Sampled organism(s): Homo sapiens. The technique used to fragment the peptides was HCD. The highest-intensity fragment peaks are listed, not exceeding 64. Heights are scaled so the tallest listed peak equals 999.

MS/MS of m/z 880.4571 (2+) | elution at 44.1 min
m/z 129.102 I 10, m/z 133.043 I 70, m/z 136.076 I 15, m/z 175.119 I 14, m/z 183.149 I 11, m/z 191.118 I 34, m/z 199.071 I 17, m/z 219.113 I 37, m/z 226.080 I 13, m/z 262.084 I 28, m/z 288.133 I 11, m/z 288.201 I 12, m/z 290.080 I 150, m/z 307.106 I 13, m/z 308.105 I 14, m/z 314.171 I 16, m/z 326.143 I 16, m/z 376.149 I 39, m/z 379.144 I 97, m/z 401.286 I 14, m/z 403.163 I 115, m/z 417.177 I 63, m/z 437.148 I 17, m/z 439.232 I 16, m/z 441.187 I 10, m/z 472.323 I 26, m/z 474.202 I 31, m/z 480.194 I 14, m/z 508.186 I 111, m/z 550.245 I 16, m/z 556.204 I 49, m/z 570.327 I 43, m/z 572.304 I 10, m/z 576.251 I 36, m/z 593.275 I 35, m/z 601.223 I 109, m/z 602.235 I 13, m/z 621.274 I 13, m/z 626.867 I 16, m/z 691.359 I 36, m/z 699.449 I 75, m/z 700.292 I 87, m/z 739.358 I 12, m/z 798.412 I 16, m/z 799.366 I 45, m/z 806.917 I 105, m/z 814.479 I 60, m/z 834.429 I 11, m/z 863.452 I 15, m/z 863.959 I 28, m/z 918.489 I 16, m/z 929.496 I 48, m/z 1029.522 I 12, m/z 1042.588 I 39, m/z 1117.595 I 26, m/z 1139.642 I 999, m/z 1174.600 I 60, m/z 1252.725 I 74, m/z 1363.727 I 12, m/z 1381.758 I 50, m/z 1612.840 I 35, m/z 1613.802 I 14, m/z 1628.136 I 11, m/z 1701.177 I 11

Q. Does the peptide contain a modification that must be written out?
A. Yes, it carries carbamidomethylation on C3.

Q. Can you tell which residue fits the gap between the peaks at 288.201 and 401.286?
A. The spacing of 113.085 matches leucine or isoleucine (L/I), whose residue mass is 113.084.

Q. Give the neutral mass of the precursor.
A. In daltons, 1758.900, from (m/z − 1.00728) × 2.

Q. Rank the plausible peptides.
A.
1. AFC[Carbamidomethyl]ELPLDDQVALLR (99%)

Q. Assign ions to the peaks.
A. 133.043 C(cam) immonium, 175.119 y1, 191.118 a2, 219.113 b2, 262.084 internal-C[Carbamidomethyl]E-CO, 288.201 y2, 290.080 internal-C[Carbamidomethyl]E, 308.105 internal-FC[Carbamidomethyl], 379.144 b3, 401.286 y3, 403.163 internal-C[Carbamidomethyl]EL, 437.148 internal-FC[Carbamidomethyl]E, 472.323 y4, 480.194 a4, 508.186 b4, 570.327 y10²⁺, 593.275 a5, 621.274 b5, 626.867 y11²⁺, 699.449 y6, 814.479 y7, 929.496 y8, 1042.588 y9, 1139.642 y10, 1252.725 y11, 1381.758 y12

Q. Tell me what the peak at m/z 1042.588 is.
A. The peak at m/z 1042.588 comes from y9, that is, the last 9 residues (LDDQVALLR), charge 1+.

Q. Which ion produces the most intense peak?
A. m/z 1139.642 is labelled y10, which refers to the last 10 residues (PLDDQVALLR), charge 1+.